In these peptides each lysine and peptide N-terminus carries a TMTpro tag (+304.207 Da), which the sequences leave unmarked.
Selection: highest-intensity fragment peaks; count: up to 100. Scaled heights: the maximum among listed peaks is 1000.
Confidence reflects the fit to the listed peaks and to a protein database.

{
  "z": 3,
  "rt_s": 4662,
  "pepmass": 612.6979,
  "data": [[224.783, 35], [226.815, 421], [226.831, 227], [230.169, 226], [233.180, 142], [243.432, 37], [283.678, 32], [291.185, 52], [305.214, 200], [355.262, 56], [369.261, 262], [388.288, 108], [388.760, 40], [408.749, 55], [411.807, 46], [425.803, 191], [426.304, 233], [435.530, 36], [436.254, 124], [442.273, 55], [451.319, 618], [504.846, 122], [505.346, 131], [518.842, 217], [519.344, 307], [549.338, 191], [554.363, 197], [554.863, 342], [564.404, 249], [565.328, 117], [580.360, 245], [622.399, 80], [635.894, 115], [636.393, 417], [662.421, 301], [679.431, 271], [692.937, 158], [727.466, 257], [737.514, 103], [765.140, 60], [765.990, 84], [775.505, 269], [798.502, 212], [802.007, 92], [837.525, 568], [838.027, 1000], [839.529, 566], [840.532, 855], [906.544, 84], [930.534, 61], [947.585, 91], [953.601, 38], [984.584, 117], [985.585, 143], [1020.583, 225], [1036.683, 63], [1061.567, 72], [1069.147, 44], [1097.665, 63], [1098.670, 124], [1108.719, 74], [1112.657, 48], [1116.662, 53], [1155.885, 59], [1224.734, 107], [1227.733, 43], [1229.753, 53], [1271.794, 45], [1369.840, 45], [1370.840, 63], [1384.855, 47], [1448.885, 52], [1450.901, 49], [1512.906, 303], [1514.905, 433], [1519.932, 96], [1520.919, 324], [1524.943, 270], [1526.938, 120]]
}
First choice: MILLMGGHVEK
P(correct): 0.99
PTMs: only the fixed ones
Mass error: +3.3 ppm
Intensity explained: 19%
Bonds covered: 9 of 10
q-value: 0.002
Protein match: Phosphate-specific transport system accessory protein PhoU (phoU, Q6MP49)
Taxon: Bdellovibrio bacteriovorus
Peak identities: y1 = 451.319; y2 = 580.360; y3 = 679.431; y4 2+ = 408.749; y6 = 930.534; y7 = 1061.567; b1 = 436.254; b2 = 549.338; b3 = 662.421; b4 = 775.505; b5 = 906.544; b7 = 1020.583; intact tag = 305.214
Probably mixed in: KLWAYIK [z=3] - y2 = 564.404; y3 = 727.466; y4 = 798.502; y5 = 984.584; b3 = 1036.683; y6 = 1097.665

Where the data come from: The biological source of the sample is Bdellovibrio bacteriovorus HD100. Enzymatic digestion was performed using trypsin. The instrument used was Orbitrap Fusion Lumos.